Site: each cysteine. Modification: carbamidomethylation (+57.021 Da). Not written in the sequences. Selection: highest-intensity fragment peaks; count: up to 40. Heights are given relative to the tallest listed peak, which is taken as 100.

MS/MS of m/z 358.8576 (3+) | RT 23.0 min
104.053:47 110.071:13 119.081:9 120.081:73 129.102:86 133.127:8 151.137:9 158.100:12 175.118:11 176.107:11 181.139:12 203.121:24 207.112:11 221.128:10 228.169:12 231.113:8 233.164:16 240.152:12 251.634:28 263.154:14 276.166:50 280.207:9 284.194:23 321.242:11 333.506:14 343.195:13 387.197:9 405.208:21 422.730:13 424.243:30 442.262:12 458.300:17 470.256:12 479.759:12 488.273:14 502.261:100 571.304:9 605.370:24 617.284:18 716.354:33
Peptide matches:
  MVKVDPETR [0.99]
Mods: none; Mass error: -2.7 ppm; Matched intensity: 47%; Bond coverage: 7 of 8; Protein match: tRNA (34-2'-O)-methyltransferase regulator WDR6 (WDR6, Q9NNW5); Residues whose order the peaks leave open: M1-V2
Annotated peaks:
mz,ion
502.261,y4
276.166,y2
104.053,M immonium
716.354,y6
251.634,y4(2+)
203.121,a2
405.208,y3
617.284,y5
422.730,y7(2+)
343.195,int KVD
228.169,int VK
442.262,int VKVD
175.118,y1
221.128,b4-17(2+)
387.197,y3-18
231.113,b2

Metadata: Organism of origin: Homo sapiens. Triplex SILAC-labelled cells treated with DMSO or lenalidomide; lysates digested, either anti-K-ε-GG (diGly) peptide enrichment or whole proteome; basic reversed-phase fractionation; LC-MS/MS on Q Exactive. Enzyme used for proteolysis: trypsin. The spectra were recorded with HCD fragmentation.